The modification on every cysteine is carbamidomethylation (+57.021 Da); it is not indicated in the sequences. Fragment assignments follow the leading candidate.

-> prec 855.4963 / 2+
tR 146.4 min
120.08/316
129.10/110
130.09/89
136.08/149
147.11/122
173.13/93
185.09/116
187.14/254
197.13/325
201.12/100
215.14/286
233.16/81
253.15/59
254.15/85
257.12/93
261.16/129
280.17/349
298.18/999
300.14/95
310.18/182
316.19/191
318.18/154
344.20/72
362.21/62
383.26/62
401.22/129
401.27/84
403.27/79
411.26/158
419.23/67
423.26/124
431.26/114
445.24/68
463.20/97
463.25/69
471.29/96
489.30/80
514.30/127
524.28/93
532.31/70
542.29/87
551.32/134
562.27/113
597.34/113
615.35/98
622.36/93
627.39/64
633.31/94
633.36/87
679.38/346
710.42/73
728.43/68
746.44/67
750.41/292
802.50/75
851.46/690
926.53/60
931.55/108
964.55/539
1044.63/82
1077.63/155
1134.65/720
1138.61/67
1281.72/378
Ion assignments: 147.11 (y1), 310.18 (y2), 423.26 (y3), 551.32 (y4), 622.36 (y5), 679.38 (y6), 750.41 (y7), 851.46 (y8), 964.55 (y9), 1077.63 (y10), 1134.65 (y11), 1281.72 (y12), 215.14 (b2), 316.19 (b3), 633.36 (b6), 746.44 (b7), 129.10 (y1-H2O), 130.09 (y1-NH3), 197.13 (b2-H2O), 298.18 (b3-H2O), 411.26 (b4-H2O), 615.35 (b6-H2O), 728.43 (b7-H2O), 187.14 (a2), 233.16 (internal LF-CO), 257.12 (internal GAQ), 261.16 (internal LF), 318.18 (internal LFG), 344.20 (internal TLF-H2O), 362.21 (internal TLF), 419.23 (internal TLFG), 431.26 (internal LFGL), 463.25 (internal TTLF), 120.08 (immonium F), 136.08 (immonium Y)
Peptide call: ITTLFGLITAGAQLYK
Confidence: firm
Modifications: none | Calculated mass: 1708.9764 Da | Explained intensity: 73% | Cleavages seen: 14 of 15 | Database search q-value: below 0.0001 | Protein's organism: Dicentrarchus labrax | Neutral mass: 1708.978 Da

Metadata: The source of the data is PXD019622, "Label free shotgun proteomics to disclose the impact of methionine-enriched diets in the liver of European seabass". The sample material stems from Dicentrarchus labrax. Experimental condition: material: liver; time: 85 days of feeding. Digested with trypsin. Instrument of acquisition: Q Exactive.